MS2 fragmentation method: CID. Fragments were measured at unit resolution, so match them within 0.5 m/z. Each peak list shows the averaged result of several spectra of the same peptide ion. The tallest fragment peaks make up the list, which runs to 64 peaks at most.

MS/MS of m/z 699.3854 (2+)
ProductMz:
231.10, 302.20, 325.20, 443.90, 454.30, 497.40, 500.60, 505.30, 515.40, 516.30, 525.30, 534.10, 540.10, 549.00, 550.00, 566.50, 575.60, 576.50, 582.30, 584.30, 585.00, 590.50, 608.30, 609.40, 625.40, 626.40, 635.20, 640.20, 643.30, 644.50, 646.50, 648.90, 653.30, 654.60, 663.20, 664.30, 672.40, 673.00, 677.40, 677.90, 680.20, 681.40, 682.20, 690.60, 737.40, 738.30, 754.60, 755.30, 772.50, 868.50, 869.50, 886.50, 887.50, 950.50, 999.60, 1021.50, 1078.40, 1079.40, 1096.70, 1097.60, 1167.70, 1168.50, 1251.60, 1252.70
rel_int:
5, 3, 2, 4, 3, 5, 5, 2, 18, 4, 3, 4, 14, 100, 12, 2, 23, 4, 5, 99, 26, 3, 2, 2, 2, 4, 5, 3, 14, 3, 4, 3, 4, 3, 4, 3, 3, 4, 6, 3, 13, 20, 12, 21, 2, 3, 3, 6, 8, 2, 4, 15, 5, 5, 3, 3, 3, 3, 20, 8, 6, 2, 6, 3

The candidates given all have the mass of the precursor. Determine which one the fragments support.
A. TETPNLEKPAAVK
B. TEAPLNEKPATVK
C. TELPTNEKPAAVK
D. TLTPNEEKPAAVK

Pick B, TEAPLNEKPATVK. Matched b and y ions per candidate: 9 for A, 18 for B, 8 for C and 5 for D.

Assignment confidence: very high, 99%
Peak annotations: 231.10 is b2, 302.20 is b3, 443.90 is y8²⁺, 497.40 is y5-H2O, 515.40 is y5, 516.30 is y5 13C, 540.10 is y10-H2O²⁺, 549.00 is y10²⁺, 575.60 is y11-H2O²⁺, 584.30 is y11²⁺, 608.30 is b6-H2O, 625.40 is y6-H2O, 643.30 is y6, 648.90 is y12²⁺, 690.60 is prec-H2O²⁺, 737.40 is b7-H2O, 738.30 is b7-NH3, 772.50 is y7, 868.50 is y8-H2O, 869.50 is y8-NH3, 886.50 is y8, 887.50 is y8 13C, 999.60 is y9, 1096.70 is y10, 1097.60 is y10 13C, 1167.70 is y11, 1168.50 is y11 13C, 1251.60 is b12, 1252.70 is b12 13C